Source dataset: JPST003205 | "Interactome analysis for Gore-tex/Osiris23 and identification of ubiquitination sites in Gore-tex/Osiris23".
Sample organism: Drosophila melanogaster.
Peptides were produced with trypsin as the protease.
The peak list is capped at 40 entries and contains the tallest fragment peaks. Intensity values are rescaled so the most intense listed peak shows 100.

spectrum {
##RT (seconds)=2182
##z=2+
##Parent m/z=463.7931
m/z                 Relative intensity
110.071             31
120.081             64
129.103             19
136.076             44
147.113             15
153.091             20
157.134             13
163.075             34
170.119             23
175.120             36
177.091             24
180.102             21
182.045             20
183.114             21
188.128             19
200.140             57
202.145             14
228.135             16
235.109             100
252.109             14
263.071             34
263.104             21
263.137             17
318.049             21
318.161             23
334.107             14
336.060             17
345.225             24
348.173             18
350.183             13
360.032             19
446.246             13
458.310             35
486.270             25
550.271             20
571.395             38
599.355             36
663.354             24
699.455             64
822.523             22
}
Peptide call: NLQILGLR - 99%
Modified residues: none; Formula: C41H75N13O11; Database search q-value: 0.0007; Protein: Ras suppressor protein 1 (ics, Q9V428); Protein's organism: Drosophila melanogaster; Observed mass: 925.572 Da
Peak labels:
175.120: y1
200.140: a2
228.135: b2
345.225: y3
458.310: y4
571.395: y5
699.455: y6